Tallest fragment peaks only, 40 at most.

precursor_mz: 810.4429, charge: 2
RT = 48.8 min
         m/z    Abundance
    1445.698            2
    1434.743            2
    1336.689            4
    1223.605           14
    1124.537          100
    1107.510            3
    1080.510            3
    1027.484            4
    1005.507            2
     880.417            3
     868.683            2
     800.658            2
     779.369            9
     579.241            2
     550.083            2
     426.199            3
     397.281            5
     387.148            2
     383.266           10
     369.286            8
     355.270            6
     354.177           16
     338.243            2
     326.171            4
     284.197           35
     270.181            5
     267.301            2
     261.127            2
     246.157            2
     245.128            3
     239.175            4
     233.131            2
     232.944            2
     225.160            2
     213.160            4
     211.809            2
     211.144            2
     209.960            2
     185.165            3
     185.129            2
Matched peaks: no assignments
Assignment: none found

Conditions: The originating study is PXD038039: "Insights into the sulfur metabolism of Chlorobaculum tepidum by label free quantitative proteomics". Taxon: Chlorobaculum tepidum TLS. Experimental condition: material: extracellular sulfur globules; time: 40 hours post incubation. The peptides come from proteins digested with trypsin. Precursors were fragmented using HCD.